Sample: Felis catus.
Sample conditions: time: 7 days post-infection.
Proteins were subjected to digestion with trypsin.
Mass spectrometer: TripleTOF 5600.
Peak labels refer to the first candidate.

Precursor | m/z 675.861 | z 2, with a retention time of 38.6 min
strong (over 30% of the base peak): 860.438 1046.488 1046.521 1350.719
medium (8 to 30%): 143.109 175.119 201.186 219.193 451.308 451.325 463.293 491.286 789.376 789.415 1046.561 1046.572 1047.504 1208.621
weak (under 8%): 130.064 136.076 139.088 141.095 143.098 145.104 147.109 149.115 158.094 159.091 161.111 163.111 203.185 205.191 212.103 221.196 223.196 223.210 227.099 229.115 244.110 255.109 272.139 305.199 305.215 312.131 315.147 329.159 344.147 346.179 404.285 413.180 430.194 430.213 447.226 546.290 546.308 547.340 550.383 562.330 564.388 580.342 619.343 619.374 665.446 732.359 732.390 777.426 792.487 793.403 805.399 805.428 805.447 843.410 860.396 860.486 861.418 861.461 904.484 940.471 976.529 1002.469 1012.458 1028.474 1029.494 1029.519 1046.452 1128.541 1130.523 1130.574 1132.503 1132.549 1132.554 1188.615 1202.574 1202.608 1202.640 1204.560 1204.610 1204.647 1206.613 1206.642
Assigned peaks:
- y1 +R, 175.119
- y3 +GN, 346.179
- y4 +T, 447.226
- y5 +V, 546.308
- y6 +W, 732.390
- y7 +G, 789.415
- y8 +A, 860.438
- b1 +(+304.21)-W, 491.286
- b2 +A, 562.330
- b3 +G, 619.343
- b4 +W, 805.428
- b5 +V, 904.484
- y1-NH3, 158.094
- y2-NH3, 272.139
- y3-NH3, 329.159
- y4-NH3, 430.213
- y8-NH3, 843.410
- a1, 463.293
- parent, 1350.719
- int AGW, 315.147
- imm. W, 159.091
- intact tag, 305.215
Proposed peptide: (+304.21)-WAGWVTGNR 99%
PTMs: an iTRAQ 8-plex tag on the N-terminus | Chemical formula: C55[13C]7H91N18[15N]O15 | Monoisotopic mass: 1349.7147 Da | Intensity explained: 32% | Cleavages seen: 7 of 8 | Species: Felis catus | Measured neutral mass: 1349.707 Da | Order not fixed by the main ion series: G7-N8